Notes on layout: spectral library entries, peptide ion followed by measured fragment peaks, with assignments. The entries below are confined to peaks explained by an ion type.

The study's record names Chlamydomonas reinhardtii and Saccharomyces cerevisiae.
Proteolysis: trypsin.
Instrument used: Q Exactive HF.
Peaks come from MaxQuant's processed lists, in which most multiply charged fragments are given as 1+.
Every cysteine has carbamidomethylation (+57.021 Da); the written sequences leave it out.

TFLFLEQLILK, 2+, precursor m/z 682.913
120.081 = 195 = imm F
129.102 = 72 = y1-18
130.086 = 34 = y1-17
147.113 = 114 = y1
221.129 = 1000 = a2
227.176 = 30 = int. LI
233.165 = 169 = int. FL-28
242.150 = 32 = int. QL
249.123 = 708 = b2
258.108 = 31 = int. EQ
260.197 = 74 = y2
261.160 = 104 = int. FL
344.196 = 36 = b3-18
353.183 = 45 = int. LEQ-18
362.208 = 172 = b3
371.192 = 106 = int. LEQ
373.282 = 63 = y3
484.277 = 146 = int. LEQL
486.362 = 43 = y4
614.420 = 48 = y5
743.466 = 112 = y6
856.549 = 276 = y7
1003.620 = 261 = y8
1116.705 = 194 = y9
Match confidence: 99%

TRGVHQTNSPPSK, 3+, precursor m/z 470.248
110.071 = 496 = imm H
129.102 = 1000 = y1-18
130.086 = 317 = y1-17
147.113 = 503 = y1
276.157 = 147 = b5^2
331.195 = 115 = y3
414.244 = 198 = b4
428.249 = 332 = y4
464.572 = 124 = precursor-17^3
489.241 = 311 = y9-18^2
515.281 = 109 = y5
523.310 = 352 = a5
551.305 = 565 = b5
629.318 = 125 = y6
730.372 = 142 = y7
963.466 = 345 = b9-18
981.486 = 393 = b9
Match confidence: 99%

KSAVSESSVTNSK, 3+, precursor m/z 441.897
102.055 = 346 = imm E
129.102 = 1000 = y1-18
130.087 = 167 = y1-17
147.113 = 301 = y1
234.145 = 249 = y2
348.189 = 182 = y3
386.241 = 196 = b4
449.236 = 886 = y4
455.260 = 139 = b5-18
548.302 = 351 = y5
602.322 = 113 = b6
635.334 = 364 = y6
722.364 = 216 = y7
Match confidence: 99%